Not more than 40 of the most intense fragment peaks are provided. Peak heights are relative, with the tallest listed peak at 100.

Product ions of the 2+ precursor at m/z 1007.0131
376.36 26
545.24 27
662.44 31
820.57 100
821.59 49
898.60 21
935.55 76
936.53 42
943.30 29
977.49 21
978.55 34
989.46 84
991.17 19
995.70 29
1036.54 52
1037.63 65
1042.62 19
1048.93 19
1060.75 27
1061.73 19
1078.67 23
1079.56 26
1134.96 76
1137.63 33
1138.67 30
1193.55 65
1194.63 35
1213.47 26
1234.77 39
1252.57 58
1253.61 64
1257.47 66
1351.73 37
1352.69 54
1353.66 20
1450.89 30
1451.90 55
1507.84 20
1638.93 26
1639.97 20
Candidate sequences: {"NTFSIVVDTTDPSFIGATK": "90%"}
PTMs: none | Theoretical neutral mass: 2012.0102 Da | Precursor error: +0.7 ppm | Share of listed intensity explained: 46% | Backbone bonds with an ion: 8 of 18 | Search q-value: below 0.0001 | Precursor neutral mass: 2012.012 Da | Residues the ladder does not order: N1-I5, P12-I15, G16-K19
Peaks accounted for:
ion	m/z
y4+	376.36
b5-H2O+	545.24
b6+	662.44
y8+	820.57
y8+ isotope	821.59
y9+	935.55
y9+ isotope	936.53
b9+	977.49
y10+	1036.54
b10+	1078.67
y11+	1137.63
b11+	1193.55
b11+ isotope	1194.63
y12+	1252.57
y13+	1351.73
y14+	1450.89
b14-NH3+	1507.84

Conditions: The study covers Bathymodiolus thermophilus and Bathymodiolus azoricus. The sample: material: gill tissue. Proteolysis was carried out with trypsin. The fragment scans are low resolution (about ±0.5 m/z).